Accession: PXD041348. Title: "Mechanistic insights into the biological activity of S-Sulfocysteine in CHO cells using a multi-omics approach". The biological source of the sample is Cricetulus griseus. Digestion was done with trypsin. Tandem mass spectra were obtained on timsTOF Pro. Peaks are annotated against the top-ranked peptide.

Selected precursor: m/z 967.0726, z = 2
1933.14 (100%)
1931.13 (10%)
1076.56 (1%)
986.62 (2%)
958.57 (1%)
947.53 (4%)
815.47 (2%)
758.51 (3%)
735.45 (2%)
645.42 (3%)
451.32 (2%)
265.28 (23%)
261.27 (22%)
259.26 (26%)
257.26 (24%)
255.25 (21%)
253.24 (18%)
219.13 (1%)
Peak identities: y1 +K[TMTpro] = 451.32, y3 +HF = 735.45, y5 +PD = 947.53, y6 +E = 1076.56, b3 +[TMTpro]-IQV = 645.42, b4 +L = 758.51, b6 +VE = 986.62, parent-NH3++ = 958.57, parent = 1933.14
Proposed peptide: [TMTpro]-IQVLVEPDHFK[TMTpro] 0.90
Calculated mass: 1932.1330 Da | Precursor error: -1.2 ppm | Precursor neutral mass: 1932.131 Da | Order not shown by the fragments: I1-V3, P7-D8, H9-F10